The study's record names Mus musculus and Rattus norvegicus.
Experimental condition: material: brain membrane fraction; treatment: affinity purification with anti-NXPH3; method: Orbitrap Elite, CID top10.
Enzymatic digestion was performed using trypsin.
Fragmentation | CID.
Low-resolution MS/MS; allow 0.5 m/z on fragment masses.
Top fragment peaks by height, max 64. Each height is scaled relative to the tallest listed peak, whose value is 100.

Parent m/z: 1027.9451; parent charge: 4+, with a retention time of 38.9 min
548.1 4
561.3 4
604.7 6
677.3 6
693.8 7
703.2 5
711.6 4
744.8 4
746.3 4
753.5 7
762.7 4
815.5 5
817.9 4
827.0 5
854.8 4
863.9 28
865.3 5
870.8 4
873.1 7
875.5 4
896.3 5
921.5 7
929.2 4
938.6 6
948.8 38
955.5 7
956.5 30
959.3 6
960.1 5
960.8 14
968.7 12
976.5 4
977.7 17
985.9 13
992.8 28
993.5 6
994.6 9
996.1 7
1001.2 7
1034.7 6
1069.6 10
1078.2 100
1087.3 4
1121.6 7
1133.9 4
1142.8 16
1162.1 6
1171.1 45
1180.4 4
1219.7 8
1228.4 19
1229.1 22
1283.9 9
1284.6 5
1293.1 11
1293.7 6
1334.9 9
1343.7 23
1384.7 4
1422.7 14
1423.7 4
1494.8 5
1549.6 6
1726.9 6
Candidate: HQPGQESTQQSDVTEDGESPEDPSGTEGQ(-nh3)LSEEEKPEK
Certainty: possible, 55%
Not ruled out: none
Measured neutral mass: 4107.751 Da
Assigned peaks:
548.1 4 b5
561.3 4 b10^2
604.7 6 n/a
677.3 6 b6
693.8 7 n/a
703.2 5 n/a
711.6 4 n/a
744.8 4 n/a
746.3 4 b7-H2O
753.5 7 n/a
762.7 4 n/a
815.5 5 n/a
817.9 4 n/a
827.0 5 b15^2
854.8 4 n/a
863.9 28 n/a
865.3 5 b8
870.8 4 n/a
873.1 7 n/a
875.5 4 n/a
896.3 5 n/a
921.5 7 n/a
929.2 4 n/a
938.6 6 n/a
948.8 38 n/a
955.5 7 n/a
956.5 30 n/a
959.3 6 n/a
960.1 5 n/a
960.8 14 n/a
968.7 12 n/a
976.5 4 n/a
977.7 17 b18^2
985.9 13 n/a
992.8 28 n/a
993.5 6 b9
994.6 9 n/a
996.1 7 n/a
1001.2 7 n/a
1034.7 6 n/a
1069.6 10 b20^2 or y20-H2O^2
1078.2 100 y20^2
1087.3 4 n/a
1121.6 7 b10
1133.9 4 n/a
1142.8 16 y21^2
1162.1 6 n/a
1171.1 45 y22^2
1180.4 4 n/a
1219.7 8 n/a
1228.4 19 n/a
1229.1 22 y23^2
1283.9 9 b24^2
1284.6 5 n/a
1293.1 11 n/a
1293.7 6 y24^2
1334.9 9 n/a
1343.7 23 n/a
1384.7 4 n/a
1422.7 14 b13
1423.7 4 b13+i
1494.8 5 y28^2
1549.6 6 n/a
1726.9 6 n/a